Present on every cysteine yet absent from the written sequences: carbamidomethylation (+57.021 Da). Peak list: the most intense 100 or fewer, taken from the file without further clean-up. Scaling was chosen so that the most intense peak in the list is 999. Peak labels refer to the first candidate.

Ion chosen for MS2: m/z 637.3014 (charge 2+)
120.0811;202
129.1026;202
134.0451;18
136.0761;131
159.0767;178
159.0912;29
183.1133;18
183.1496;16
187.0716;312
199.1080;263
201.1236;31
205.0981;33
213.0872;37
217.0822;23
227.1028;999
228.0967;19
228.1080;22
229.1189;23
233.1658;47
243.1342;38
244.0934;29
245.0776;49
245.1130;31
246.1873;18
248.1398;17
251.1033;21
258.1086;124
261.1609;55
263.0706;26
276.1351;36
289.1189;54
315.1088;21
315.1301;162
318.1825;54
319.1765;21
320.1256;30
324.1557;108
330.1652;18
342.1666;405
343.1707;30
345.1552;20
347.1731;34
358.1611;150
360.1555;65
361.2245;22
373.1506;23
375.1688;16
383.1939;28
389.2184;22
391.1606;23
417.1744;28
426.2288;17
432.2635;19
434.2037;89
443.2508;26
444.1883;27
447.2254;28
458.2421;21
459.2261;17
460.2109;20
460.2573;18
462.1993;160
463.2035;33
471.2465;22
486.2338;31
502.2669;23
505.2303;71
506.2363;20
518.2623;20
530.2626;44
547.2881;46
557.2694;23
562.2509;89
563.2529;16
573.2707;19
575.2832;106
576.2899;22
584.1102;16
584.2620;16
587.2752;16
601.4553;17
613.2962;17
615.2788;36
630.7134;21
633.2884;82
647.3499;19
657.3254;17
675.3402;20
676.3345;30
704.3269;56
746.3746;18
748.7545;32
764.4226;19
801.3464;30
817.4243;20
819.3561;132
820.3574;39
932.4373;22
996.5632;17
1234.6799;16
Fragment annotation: immonium F = 120.0811, a2+ = 159.0767, b2+ = 187.0716, int. DI-CO = 201.1236, int. GF = 205.0981, int. ED-CO = 217.0822, y2-H2O+ = 227.1028, y2-H2O+ iso1 = 228.1080, int. DI = 229.1189, int. FL-CO = 233.1658, int. LE = 243.1342, int. ED = 245.0776, y2+ = 245.1130, b3+ = 258.1086, int. FL = 261.1609, int. AGF = 276.1351, b4+ = 315.1301, int. GFL = 318.1825, y3-H2O+ = 324.1557, y3+ = 342.1666, y3+ iso1 = 343.1707, int. AAGF = 347.1731, int. LED = 358.1611, int. AGFL = 389.2184, a5+ = 434.2037, b5-H2O+ = 444.1883, int. GFLE = 447.2254, b5+ = 462.1993, b5+ iso1 = 463.2035, int. LEDI = 471.2465, int. FLED = 505.2303, int. FLED iso1 = 506.2363, a6+ = 547.2881, b6-H2O+ = 557.2694, b6+ = 575.2832, b6+ iso1 = 576.2899, a7+ = 676.3345, b7+ = 704.3269, b8-H2O+ = 801.3464, b8+ = 819.3561, b8+ iso1 = 820.3574, b9+ = 932.4373
Proposed sequence: DAAGFLEDIPEP (99%)
Precursor mass error: +0.7 ppm | Matched intensity: 67% | Protein's organism: Trichoplusia ni | Residues whose order the peaks leave open: D1-A2, E11-P12

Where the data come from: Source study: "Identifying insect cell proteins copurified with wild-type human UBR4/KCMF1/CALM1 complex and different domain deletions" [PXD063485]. Sample species: Trichoplusia ni. Conditions of this sample: strain: High Five cells; material: purified recombinant human UBR4/KCMF1/CALM1 complex with copurified insect proteins; extract: HisTrap affinity and size-exclusion purification. Proteins were subjected to digestion with Asp-N. How were the spectra acquired? On Orbitrap Exploris 480, using HCD.